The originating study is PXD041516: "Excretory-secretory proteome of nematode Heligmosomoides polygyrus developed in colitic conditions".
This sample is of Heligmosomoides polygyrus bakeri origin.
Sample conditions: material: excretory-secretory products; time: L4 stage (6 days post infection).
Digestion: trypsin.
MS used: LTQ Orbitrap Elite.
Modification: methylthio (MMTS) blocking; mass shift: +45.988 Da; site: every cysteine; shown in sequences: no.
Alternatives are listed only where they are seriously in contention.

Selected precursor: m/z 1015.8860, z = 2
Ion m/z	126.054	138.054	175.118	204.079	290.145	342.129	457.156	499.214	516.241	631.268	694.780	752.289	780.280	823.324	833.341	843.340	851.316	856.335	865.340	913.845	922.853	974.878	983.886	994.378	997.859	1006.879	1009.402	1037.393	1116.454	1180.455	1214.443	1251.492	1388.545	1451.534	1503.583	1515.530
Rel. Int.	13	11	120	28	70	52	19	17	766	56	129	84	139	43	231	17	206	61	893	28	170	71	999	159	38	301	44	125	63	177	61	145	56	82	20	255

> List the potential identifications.
GEDPEDHAWSM[+15.9949]EDPEDR (very strong)

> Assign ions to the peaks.
175.118	y1
290.145	y2
516.241	y4
631.268	y5
994.378	y8
1180.455	y9
1251.492	y10
1388.545	y11
694.780	y11 2+
1503.583	y12
752.289	y12 2+
865.340	y14 2+
922.853	y15 2+
780.280	b7
851.316	b8
1037.393	b9
1515.530	b13
499.214	y4-NH3
1116.454	y9-CH4SO
833.341	y14-CH4SO 2+
856.335	y14-H2O 2+
913.845	y15-H2O 2+
1451.534	b13-CH4SO
823.324	a8
1009.402	a9
983.886	precursor-CH4SO 2+
1006.879	precursor-H2O 2+
342.129	EDP internal
457.156	DPED internal

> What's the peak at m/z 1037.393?
Assignment for m/z 1037.393: b9, i.e. the first 9 residues (GEDPEDHAW), charge 1+.

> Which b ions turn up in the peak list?
b7, b8, b9 and b13.

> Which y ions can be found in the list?
y1, y2, y4, y5, y8, y9, y10, y11, y12, y14 and y15.